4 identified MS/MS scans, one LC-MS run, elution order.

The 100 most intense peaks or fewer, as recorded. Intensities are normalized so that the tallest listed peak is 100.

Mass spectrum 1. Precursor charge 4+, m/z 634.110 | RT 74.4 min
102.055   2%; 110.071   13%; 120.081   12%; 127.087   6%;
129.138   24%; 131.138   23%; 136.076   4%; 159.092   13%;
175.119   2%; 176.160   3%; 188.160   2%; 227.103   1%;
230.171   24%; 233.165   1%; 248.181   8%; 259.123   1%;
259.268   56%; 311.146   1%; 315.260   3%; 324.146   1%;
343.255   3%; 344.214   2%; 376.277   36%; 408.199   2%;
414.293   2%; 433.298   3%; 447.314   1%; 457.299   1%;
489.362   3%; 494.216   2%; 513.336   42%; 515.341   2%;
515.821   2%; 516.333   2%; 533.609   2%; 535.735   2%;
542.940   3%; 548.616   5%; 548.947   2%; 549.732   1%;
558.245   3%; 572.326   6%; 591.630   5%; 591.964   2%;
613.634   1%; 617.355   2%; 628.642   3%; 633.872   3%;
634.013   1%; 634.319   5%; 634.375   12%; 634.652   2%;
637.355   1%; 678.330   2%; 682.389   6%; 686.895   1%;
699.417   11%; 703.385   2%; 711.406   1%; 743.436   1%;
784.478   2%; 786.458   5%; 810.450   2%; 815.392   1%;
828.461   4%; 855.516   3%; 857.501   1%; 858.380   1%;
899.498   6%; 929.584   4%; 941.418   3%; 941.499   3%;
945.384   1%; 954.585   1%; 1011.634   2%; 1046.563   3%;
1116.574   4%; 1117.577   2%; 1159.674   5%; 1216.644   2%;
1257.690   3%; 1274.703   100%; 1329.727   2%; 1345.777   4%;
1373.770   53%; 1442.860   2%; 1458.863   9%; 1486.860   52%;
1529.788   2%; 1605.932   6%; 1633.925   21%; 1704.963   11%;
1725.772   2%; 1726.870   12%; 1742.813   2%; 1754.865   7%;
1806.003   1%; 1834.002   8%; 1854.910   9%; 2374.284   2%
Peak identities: y1 +K[TMT6plex] (376.277), y2 +H (513.336), y3 +W (699.417), y4 +E (828.461), y5 +A (899.498), y6 +F (1046.563), b1 +[TMT6plex]-N (344.214), b2 +I (457.299), b3 +D (572.326), b4 +K[TMT6plex] (929.584), b5++ +T (515.821), b6 +E (1159.674), b7 +D (1274.703), b8 +V (1373.770), b9 +L (1486.860), b10 +F (1633.925), b11 +A (1704.963), b12 +E (1834.002), y3-NH3 (682.389), y4-H2O (810.450), a8 (1345.777), a9 (1458.863), a10 (1605.932), a12 (1806.003), int. WH (324.146), int. DK[TMT6plex]TE (703.385), E immonium (102.055), H immonium (110.071), F immonium (120.081), W immonium (159.092), intact tag (230.171), reporter ion (129.138), reporter ion (131.138)
Assignment: [TMT6plex]-NIDK[TMT6plex]TEDVLFAEWHK[TMT6plex] isolated at M+1 0.99
Chemical formula: C108[13C]12H185N24[15N]3O32 | Intensity explained: 68% | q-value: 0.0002 | Organism: Bacillus subtilis

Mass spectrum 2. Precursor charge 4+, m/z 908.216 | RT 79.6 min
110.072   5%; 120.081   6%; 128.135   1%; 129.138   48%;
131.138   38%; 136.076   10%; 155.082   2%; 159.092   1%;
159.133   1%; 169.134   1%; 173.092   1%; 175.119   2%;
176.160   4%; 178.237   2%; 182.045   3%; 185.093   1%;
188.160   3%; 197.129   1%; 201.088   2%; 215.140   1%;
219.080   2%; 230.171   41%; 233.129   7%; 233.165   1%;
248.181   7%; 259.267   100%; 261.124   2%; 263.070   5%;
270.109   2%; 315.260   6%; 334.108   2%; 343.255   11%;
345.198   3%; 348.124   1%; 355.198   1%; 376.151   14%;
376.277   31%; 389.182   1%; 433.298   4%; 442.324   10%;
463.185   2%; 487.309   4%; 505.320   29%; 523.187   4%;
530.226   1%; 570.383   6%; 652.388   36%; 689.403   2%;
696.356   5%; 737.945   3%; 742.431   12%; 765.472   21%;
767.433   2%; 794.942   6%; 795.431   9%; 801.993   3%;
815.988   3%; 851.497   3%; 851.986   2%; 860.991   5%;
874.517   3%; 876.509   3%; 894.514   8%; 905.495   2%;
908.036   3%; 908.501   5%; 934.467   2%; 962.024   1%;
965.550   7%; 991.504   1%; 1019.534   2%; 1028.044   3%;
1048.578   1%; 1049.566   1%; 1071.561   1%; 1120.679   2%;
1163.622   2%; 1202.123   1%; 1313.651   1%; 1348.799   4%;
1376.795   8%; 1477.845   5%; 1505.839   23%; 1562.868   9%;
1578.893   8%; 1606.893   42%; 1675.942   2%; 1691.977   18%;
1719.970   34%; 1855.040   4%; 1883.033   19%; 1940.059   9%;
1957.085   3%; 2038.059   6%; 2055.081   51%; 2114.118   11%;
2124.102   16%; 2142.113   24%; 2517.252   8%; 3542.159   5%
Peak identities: y1 +K[TMT6plex] (376.277), y2 +E (505.320), y3 +F (652.388), y4 +L (765.472), y5 +E (894.514), y6 +A (965.550), b1 +[TMT6plex]-L (343.255), b2 +V (442.324), b3 +Q (570.383), b5 +GD (742.431), b6 +Y (905.495), b7 +N (1019.534), b8 +K[TMT6plex] (1376.795), b9 +E (1505.839), b10 +T (1606.893), b11 +I (1719.970), b12 +Y (1883.033), b13 +G (1940.059), b14 +D (2055.081), b14++ (1028.044), b15 +S (2142.113), b15++ (1071.561), b18 +PYD (2517.252), y2-H2O (487.309), y5-H2O (876.509), y8-CH4SO (1163.622), b10-H2O++ (794.942), b10-NH3++ (795.431), b13-NH3++ (962.024), b14-NH3 (2038.059), b15-H2O (2124.102), a1 (315.260), a8 (1348.799), a9 (1477.845), a10 (1578.893), a11 (1691.977), a12 (1855.040), a15 (2114.118), int. AE-CO (173.092), int. SP (185.093), int. TI-H2O (197.129), int. AE (201.088), int. TI (215.140), int. M[Oxidation]A (219.080), int. PY-CO (233.129), int. PY (261.124), int. DM[Oxidation] (263.070), int. DM[Oxidation]A (334.108), int. M[Oxidation]AE (348.124), int. PYD (376.151), int. DSPY (463.185), int. PYDM[Oxidation] (523.187), F immonium (120.081), Y immonium (136.076), intact tag (230.171), reporter ion (128.135), reporter ion (129.138), reporter ion (131.138)
Assignment: [TMT6plex]-LVQGDYNK[TMT6plex]ETIYGDSPYDM[Oxidation]AELFEK[TMT6plex] isolated at M+1 0.99
Chemical formula: C155[13C]12H253N32[15N]3O52S | Intensity explained: 76% | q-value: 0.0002 | Organism: Bacillus subtilis

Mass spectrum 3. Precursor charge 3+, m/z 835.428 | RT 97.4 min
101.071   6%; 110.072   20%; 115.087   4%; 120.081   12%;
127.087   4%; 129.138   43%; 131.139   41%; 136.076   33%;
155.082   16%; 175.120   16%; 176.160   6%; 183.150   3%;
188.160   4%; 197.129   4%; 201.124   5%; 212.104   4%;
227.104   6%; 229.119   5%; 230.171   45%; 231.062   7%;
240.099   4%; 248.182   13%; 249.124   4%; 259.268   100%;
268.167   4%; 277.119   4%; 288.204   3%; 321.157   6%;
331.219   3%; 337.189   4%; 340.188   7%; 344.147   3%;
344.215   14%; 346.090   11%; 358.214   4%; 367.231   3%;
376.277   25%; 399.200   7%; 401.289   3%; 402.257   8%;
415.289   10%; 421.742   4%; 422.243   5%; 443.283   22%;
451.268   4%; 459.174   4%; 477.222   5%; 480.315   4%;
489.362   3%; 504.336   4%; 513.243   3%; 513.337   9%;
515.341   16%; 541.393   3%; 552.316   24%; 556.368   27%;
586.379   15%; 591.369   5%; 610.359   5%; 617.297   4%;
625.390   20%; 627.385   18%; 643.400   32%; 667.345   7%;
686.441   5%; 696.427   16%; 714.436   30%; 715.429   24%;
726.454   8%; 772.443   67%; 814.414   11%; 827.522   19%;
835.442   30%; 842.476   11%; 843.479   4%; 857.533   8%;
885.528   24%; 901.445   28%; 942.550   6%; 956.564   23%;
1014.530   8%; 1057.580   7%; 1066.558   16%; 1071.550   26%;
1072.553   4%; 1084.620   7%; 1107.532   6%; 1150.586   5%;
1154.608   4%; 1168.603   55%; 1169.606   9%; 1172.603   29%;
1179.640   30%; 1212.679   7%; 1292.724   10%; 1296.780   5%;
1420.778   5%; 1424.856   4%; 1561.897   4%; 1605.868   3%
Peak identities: y1 +R (175.120), y3 +IY (451.268), y4 +T (552.316), y5 +D (667.345), y6 +F (814.414), y7 +S (901.445), y8 +L (1014.530), y9 +G (1071.550), y10 +P (1168.603), b1 +[TMT6plex]-N (344.215), b2 +V (443.283), b3 +L (556.368), b4 +S (643.400), b5 +A (714.436), b6 +L (827.522), b7 +N[Deamidated] (942.550), b8 +D (1057.580), b9 +D (1172.603), y2-NH3 (321.157), y6-NH3++ (399.200), y10-H2O (1150.586), b4-H2O (625.390), b5-H2O (696.427), a2 (415.289), a5 (686.441), int. PGL (268.167), int. LN[Deamidated]D (344.147), int. N[Deamidated]DD (346.090), int. LN[Deamidated]DD (459.174), int. PGLSFD (617.297), F immonium (120.081), Y immonium (136.076), intact tag (230.171), reporter ion (129.138), reporter ion (131.139), y9 isotope (1072.553), y10 isotope (1169.606)
Assignment: [TMT6plex]-NVLSALN[Deamidated]DDYPGLSFDTIYR isolated at M+1 0.90
Chemical formula: C110[13C]4H172N25[15N]O37 | Intensity explained: 49% | Organism: Bacillus subtilis

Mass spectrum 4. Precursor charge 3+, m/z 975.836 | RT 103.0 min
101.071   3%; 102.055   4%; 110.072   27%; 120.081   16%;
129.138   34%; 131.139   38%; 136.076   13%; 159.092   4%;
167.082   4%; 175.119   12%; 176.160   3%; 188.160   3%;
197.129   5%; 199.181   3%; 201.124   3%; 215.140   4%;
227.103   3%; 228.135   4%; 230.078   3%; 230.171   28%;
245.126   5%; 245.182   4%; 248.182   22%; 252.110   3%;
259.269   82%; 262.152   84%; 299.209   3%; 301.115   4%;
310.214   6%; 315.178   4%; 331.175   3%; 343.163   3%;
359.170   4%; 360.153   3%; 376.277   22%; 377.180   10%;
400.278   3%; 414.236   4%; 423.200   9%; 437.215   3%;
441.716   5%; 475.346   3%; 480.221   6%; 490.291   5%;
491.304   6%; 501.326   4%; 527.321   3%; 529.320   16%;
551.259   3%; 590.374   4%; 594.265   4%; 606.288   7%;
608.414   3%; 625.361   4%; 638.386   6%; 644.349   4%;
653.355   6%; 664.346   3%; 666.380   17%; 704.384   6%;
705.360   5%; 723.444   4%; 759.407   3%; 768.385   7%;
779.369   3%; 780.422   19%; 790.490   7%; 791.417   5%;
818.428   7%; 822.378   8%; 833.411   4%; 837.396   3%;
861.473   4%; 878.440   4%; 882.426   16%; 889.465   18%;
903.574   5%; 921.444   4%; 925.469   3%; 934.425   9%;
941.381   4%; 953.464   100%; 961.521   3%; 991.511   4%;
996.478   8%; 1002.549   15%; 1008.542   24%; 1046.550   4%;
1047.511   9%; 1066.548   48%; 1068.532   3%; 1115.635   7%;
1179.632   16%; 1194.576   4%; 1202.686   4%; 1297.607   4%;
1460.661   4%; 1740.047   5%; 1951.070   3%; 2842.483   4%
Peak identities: y1 +R (175.119), y2 +S (262.152), y3 +N[Deamidated] (377.180), y5 +TQ (606.288), y6 +V (705.360), y7 +Q (833.411), y8 +Y (996.478), y11 +TEA (1297.607), y12 +Y (1460.661), b2 +[TMT6plex]-M[Oxidation]L (490.291), b3 +Y (653.355), b4 +D (768.385), b5 +N (882.426), b6 +A (953.464), b7 +L (1066.548), b8 +L (1179.632), y2-NH3 (245.126), y3-H2O (359.170), y3-NH3 (360.153), y16-NH3++ (921.444), b4-CH4SO (704.384), b5-CH4SO (818.428), b6-CH4SO (889.465), b7-CH4SO (1002.549), b8-CH4SO (1115.635), a3 (625.361), a6 (925.469), int. DNA (301.115), Q immonium (101.071), E immonium (102.055), Y immonium (136.076), intact tag (230.171), reporter ion (129.138), reporter ion (131.139)
Assignment: [TMT6plex]-M[Oxidation]LYDNALLLTAYTEAYQVTQN[Deamidated]SR isolated at M+1 0.90
Chemical formula: C126[13C]4H203N30[15N]O43S | Intensity explained: 52% | Organism: Bacillus subtilis

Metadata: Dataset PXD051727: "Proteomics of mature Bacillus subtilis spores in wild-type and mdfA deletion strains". Species of origin: Bacillus subtilis PY79. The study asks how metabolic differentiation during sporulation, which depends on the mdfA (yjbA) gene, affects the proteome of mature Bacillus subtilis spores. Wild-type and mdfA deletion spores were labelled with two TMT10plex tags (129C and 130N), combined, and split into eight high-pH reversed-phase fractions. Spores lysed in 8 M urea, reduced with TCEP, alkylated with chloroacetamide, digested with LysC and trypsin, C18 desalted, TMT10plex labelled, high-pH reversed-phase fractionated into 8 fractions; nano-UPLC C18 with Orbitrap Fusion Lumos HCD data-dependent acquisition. Sample details: strain: PY79; material: mature spores; extract: high pH reversed-phase peptide fraction; fraction: 4. Digestion: trypsin.